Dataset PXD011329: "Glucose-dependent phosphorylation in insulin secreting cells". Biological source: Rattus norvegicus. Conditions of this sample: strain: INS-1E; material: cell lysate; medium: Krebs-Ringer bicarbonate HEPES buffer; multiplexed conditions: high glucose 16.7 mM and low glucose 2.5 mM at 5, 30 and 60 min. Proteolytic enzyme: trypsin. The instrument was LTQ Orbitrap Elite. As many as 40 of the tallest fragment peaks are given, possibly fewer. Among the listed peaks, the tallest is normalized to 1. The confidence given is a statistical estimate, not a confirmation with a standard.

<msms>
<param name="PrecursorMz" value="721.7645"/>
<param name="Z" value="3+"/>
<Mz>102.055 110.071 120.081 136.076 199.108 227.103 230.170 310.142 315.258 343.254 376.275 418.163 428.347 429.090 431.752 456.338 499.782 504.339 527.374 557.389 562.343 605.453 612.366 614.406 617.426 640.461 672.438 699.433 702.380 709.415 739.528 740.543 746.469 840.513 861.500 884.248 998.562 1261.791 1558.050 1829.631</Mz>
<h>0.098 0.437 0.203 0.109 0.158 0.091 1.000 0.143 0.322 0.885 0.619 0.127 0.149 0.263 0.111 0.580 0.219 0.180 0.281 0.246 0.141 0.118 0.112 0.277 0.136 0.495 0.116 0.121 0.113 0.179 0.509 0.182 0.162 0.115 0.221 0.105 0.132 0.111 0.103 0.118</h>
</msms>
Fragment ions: 376.275 [y1] | 504.339 [y2] | 617.426 [y3] | 746.469 [y4] | 861.500 [y5] | 998.562 [y6] | 499.782 [y6²⁺] | 343.254 [b1] | 456.338 [b2] | 527.374 [b3] | 640.461 [b4] | 739.528 [b5] | 709.415 [b11²⁺] | 315.258 [a1] | 428.347 [a2] | 199.108 [int(PE-CO)] | 227.103 [int(PE)] | 102.055 [imm(E)] | 110.071 [imm(H)] | 230.170 [tag ion]
Peptide call: [TMT6plex]-ILALVPETVHDELQK[TMT6plex]
Probability correct: 0.99
Modified residues: a TMT 6/10/11-plex tag on the N-terminus and a TMT 6/10/11-plex tag on K15 | Calculated mass: 2162.2717 Da | Precursor error: +0.0 ppm | Share of listed intensity explained: 70% | From protein: DNA primase (Prim1, A0A8I6AML7) | Order not shown by the fragments: P6-V9